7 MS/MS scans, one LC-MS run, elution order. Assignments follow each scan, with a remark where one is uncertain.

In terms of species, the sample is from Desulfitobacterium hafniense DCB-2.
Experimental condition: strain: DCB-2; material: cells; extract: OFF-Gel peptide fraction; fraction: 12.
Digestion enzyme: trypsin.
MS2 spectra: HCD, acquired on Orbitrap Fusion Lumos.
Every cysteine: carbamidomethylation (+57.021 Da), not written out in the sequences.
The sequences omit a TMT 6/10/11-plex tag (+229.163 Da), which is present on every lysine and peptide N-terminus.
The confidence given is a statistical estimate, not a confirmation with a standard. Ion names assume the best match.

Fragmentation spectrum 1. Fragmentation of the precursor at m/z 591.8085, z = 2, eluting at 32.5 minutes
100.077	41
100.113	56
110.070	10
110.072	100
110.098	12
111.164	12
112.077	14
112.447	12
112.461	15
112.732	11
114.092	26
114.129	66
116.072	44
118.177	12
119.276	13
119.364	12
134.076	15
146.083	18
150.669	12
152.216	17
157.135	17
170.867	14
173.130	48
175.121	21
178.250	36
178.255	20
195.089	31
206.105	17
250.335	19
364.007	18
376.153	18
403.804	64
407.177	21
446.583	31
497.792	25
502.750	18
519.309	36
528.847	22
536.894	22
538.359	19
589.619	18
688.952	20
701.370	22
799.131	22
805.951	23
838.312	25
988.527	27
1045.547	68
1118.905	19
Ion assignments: none made
Top hit: no confident match

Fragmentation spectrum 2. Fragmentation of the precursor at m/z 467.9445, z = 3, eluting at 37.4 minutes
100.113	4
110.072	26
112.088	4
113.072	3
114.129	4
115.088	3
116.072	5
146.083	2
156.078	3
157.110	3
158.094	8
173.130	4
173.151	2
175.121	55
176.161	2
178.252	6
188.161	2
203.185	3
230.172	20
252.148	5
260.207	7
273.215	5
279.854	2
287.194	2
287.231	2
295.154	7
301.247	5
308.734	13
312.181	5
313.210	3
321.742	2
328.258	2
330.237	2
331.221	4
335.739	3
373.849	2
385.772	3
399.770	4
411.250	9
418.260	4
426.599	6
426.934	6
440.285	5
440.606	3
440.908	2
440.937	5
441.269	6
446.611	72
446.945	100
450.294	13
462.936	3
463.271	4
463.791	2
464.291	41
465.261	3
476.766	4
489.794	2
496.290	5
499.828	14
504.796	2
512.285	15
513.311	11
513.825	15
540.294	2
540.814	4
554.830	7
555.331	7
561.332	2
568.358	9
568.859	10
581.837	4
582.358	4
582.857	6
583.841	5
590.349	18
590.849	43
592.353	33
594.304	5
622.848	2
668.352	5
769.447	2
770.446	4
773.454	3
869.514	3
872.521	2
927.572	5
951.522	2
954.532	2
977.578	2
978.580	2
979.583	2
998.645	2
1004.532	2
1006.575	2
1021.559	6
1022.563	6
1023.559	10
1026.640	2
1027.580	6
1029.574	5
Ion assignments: 175.121 (y1), 312.181 (y2), 411.250 (y3), 540.294 (y4), 668.352 (y5), 513.311 (y6^2+), 496.290 (b4^2+), 157.110 (y1-H2O), 158.094 (y1-NH3), 295.154 (y2-NH3), 504.796 (y6-NH3^2+), 927.572 (b4-CH4SO), 1026.640 (b5-CH4SO), 446.611 (precursor-CH4SO^3+), 110.072 (H immonium), 112.088 (R-NH3 immonium), 230.172 (tag ion), 446.945 (precursor-CH4SO^3+ M+1)
Top hit: M[+15.9949]KQEVHR 0.98
Modifications: oxidation on M1
Backbone bonds with an ion: 6 of 6
Stretches of unproven order: none

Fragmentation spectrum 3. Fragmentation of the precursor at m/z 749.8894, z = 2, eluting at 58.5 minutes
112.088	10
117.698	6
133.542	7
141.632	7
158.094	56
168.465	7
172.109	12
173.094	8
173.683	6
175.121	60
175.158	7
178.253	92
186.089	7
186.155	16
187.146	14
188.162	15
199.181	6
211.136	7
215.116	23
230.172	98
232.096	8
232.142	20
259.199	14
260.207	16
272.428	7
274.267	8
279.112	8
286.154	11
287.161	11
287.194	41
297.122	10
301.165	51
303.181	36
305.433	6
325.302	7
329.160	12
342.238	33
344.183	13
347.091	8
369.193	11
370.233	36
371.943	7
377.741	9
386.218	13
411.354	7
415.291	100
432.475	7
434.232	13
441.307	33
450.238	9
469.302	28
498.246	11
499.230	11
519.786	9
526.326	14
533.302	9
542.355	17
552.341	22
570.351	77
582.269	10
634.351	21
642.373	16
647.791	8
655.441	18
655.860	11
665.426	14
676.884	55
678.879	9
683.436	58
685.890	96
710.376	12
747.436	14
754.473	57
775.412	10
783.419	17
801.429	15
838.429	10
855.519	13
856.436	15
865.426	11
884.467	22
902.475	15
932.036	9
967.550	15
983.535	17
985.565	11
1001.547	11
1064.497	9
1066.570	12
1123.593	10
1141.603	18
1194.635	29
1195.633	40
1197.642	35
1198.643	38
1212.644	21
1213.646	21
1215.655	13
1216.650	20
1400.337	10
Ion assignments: none made
Top hit: unassigned

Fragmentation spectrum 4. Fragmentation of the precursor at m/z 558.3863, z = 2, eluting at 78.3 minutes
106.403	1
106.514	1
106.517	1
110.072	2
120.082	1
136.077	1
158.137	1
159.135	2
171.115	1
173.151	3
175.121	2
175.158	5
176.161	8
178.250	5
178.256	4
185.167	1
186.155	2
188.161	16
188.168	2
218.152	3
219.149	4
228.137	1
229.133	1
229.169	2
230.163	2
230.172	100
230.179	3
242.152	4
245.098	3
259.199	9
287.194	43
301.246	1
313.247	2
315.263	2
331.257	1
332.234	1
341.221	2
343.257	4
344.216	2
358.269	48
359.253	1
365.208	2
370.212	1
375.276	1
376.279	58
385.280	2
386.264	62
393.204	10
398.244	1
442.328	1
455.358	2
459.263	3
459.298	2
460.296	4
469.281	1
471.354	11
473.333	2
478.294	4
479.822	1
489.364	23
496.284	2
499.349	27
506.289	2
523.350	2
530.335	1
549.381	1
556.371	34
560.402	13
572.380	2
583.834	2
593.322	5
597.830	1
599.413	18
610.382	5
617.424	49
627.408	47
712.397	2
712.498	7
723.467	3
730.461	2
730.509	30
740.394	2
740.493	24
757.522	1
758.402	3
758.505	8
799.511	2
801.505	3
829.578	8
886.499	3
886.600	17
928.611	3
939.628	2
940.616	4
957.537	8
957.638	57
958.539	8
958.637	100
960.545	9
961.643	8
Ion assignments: none made
Top hit: none found

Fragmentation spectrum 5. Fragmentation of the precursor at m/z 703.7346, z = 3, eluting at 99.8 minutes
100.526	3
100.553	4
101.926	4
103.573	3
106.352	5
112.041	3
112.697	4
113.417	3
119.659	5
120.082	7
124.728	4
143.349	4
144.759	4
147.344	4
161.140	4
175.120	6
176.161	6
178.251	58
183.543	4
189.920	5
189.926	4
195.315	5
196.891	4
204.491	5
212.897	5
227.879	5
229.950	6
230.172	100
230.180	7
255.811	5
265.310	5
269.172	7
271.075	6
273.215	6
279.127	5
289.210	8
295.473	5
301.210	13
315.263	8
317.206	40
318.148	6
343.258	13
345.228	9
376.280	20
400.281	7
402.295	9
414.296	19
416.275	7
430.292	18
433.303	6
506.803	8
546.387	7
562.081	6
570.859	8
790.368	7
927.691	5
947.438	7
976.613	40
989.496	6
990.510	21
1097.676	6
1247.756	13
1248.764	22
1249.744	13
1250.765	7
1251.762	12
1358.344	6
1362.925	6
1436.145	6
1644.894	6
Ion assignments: none made
Top hit: unassigned

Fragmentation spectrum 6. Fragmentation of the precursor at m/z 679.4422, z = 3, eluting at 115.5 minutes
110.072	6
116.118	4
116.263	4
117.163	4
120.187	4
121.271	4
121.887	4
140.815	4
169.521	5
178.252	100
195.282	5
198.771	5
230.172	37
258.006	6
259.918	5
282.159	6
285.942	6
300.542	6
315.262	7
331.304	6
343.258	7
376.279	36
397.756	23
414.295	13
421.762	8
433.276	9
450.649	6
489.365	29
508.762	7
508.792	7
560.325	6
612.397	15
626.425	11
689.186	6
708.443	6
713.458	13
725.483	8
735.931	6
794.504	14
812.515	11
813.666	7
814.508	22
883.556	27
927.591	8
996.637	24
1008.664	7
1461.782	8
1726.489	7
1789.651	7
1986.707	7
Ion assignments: 376.279 (y1), 489.365 (y2), 626.425 (y3), 713.458 (y4), 814.508 (y5), 927.591 (y6), 343.258 (b1), 414.295 (b2), 612.397 (b4), 725.483 (b5), 812.515 (b6), 883.556 (b7), 996.637 (b8), 794.504 (b6-H2O), 315.262 (a1), 110.072 (H immonium), 230.172 (tag ion)
Top hit: IAPTLSALIITSHIK 0.99
Modifications: only the fixed ones
Backbone bonds with an ion: 13 of 14
Stretches of unproven order: P3-T4

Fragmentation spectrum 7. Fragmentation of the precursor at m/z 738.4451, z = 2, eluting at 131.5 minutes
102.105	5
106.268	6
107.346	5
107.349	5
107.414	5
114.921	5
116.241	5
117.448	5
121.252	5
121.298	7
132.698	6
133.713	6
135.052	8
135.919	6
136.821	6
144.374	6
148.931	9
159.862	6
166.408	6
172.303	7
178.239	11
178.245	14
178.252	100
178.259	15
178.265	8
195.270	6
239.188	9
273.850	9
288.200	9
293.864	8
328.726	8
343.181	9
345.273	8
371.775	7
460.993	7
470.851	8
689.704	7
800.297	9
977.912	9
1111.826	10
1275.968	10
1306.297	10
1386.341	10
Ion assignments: none made
Top hit: unidentified